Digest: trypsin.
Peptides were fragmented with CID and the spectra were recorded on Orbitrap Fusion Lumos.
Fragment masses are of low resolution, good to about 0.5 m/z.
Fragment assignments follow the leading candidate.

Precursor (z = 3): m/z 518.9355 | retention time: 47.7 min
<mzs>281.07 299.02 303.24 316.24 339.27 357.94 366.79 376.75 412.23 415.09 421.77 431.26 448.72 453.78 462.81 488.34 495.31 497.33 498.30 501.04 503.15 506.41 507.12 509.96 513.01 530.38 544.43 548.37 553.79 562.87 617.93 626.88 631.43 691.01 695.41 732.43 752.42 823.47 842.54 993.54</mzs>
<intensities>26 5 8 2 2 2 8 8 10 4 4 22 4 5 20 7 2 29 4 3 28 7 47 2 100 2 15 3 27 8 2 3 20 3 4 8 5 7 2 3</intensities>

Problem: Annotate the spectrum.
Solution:
303.24: y2 +QR
431.26: y3 +Q
544.43: y4 +L
631.43: y5 +S
316.24: y5++
732.43: y6 +T
366.79: y6++
548.37: b3 +[TMT6plex]-C[Carbamidomethyl]GT
695.41: b4 +F
752.42: b5 +G
823.47: b6 +A
412.23: b6++
462.81: b7++ +T
506.41: b8++ +S
562.87: b9++ +L
626.88: b10++ +Q
691.01: b11++ +Q
842.54: y8-H2O
421.77: y8-H2O++
530.38: b3-H2O
453.78: b7-H2O++
993.54: b8-H2O
497.33: b8-H2O++
553.79: b9-H2O++
617.93: b10-H2O++
513.01: parent-H2O+++

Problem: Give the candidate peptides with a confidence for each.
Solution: [TMT6plex]-C[Carbamidomethyl]GTFGATSLQQR, probability 0.99

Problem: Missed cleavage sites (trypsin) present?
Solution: Zero.

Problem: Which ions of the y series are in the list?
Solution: y2, y3, y4, y5 and y6.

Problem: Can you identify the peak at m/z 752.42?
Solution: mz=752.42; ion=b5; description=the first 5 residues (CGTFG), charge 1+

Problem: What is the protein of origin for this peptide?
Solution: Dynein axonemal assembly factor 10 (DNAAF10, Q96MX6), residues 70 to 81.